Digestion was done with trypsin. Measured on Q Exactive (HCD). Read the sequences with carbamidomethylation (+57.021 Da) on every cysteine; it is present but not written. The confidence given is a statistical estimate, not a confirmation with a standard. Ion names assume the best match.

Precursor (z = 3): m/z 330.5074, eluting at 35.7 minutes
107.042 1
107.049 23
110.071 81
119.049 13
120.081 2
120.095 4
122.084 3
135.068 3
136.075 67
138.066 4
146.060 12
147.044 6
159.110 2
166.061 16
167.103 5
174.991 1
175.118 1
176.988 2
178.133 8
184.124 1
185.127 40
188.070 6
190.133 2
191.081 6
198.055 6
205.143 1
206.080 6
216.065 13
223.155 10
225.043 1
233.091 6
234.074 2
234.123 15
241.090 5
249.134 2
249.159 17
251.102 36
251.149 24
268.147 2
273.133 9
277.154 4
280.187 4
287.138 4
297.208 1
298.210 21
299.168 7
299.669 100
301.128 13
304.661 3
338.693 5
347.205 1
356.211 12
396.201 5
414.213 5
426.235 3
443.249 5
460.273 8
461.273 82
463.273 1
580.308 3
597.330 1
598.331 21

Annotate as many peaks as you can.
y1 (185.127), y2 (298.210), y3 (461.273), y4 (598.331), y4++ (299.669), y5++ (356.211), a2 (251.102), int. LH-CO (223.155), int. YL-CO (249.159), int. LH (251.149), int. HY-CO (273.133), int. YL (277.154), int. HY (301.128), int. YLH (414.213), H immonium (110.071), Y immonium (136.075)

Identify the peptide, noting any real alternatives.
DYLHYIR(+10.01)
Probability correct: 99%
Other possibilities: none

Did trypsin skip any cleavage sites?
None present.

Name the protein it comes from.
Small ribosomal subunit protein uS17 (RPS11, P62280), residues 91 to 97.